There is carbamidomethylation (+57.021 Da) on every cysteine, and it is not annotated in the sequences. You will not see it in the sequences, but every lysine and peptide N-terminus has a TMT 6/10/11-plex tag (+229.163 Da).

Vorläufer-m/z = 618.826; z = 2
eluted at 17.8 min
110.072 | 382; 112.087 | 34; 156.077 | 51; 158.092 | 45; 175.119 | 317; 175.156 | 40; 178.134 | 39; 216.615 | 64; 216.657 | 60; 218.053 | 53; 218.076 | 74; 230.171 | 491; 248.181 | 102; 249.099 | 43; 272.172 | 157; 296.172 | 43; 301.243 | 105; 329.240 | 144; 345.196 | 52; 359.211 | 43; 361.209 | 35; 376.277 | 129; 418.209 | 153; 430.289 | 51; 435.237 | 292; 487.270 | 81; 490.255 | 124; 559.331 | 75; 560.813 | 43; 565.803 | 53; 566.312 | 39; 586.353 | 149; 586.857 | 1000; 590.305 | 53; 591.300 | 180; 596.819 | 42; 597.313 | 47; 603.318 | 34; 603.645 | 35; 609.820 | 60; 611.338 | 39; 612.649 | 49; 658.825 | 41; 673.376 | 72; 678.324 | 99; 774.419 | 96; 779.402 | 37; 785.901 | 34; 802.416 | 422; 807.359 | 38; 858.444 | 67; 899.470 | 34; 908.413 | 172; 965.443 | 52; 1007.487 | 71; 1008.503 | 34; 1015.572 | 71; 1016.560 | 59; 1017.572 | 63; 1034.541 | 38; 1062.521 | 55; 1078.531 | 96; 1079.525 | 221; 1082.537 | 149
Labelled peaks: y1 +R (175.119) | y3 +PY (435.237) | y6 +GGE (678.324) | y7 +E (807.359) | y8 +T (908.413) | b1 +V (329.240) | b2 +T (430.289) | b3 +E (559.331) | b5 +GG (673.376) | b6 +E (802.416) | b7 +P (899.470) | b8 +Y (1062.521) | y1-NH3 (158.092) | y3-NH3 (418.209) | a1 (301.243) | a6 (774.419) | a8 (1034.541) | precursor-H2O++ (609.820) | imm R-NH3 (112.087) | tag ion (230.171)
Potential peptides:
  VTEGGEPYR: 99%
Theoretical neutral mass: 1235.6349 Da | Backbone bonds with an ion: 7 of 8 | Observed mass: 1235.637 Da

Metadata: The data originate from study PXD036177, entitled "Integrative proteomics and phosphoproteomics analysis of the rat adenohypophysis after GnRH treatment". Sample from Rattus norvegicus. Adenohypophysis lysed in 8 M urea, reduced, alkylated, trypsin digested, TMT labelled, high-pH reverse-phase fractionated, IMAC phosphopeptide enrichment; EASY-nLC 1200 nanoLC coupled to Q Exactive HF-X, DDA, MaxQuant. Experimental condition: material: adenohypophysis; multiplexed conditions: negative control and GnRH (gonadorelin) treated. Enzymatic digestion was performed using trypsin. For these spectra the fragmentation method was HCD.